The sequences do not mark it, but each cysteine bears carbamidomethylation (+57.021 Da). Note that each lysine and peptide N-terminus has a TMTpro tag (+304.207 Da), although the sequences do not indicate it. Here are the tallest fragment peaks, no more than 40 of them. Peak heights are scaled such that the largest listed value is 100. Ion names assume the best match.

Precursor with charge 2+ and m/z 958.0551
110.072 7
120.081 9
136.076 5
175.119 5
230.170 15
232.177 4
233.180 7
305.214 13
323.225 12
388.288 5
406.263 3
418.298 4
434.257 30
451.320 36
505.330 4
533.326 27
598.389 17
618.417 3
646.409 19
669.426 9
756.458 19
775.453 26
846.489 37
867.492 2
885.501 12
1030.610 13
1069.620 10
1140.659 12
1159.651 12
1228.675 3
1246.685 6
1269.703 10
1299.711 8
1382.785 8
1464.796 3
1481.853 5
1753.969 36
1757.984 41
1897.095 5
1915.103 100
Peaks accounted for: 451.320 = y1 +K, 598.389 = y2 +F, 669.426 = y3 +A, 756.458 = y4 +S, 885.501 = y5 +E, 1069.620 = y7 +IA, 1140.659 = y8 +A, 1269.703 = y9 +E, 1382.785 = y10 +I, 1481.853 = y11 +V, 434.257 = b1 +E, 533.326 = b2 +V, 646.409 = b3 +I, 775.453 = b4 +E, 846.489 = b5 +A, 1030.610 = b7 +IA, 1159.651 = b8 +E, 1246.685 = b9 +S, 1464.796 = b11 +AF, 867.492 = y5-H2O, 1228.675 = b9-H2O, 1299.711 = b10-H2O, 406.263 = a1, 505.330 = a2, 618.417 = a3, 1915.103 = p, 120.081 = imm. F, 305.214 = cleaved tag
Top candidate: EVIEAIAESAFK
Probability: 99%
PTMs: only the fixed ones | Elemental formula: C75[13C]14H145N15[15N]4O26 | Error: -0.1 ppm | Bond coverage: 10 of 11 | Source protein: Phosphoinositide phospholipase C (PLCB3, A0A9F5IKQ1) | Precursor neutral mass: 1914.096 Da | Order not fixed by the main ion series: I6-A7

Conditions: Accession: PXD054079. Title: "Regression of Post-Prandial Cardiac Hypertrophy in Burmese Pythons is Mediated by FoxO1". Species: Python bivittatus. Conditions of this sample: material: heart ventricle tissue; mixed: pooled feeding timepoints (TMT multiplex). Protein digestion was performed with trypsin. Tandem mass spectra were obtained on Q Exactive HF-X. These are deconvoluted peaks, so an ion of higher charge, the precursor included, can appear at its 1+ m/z.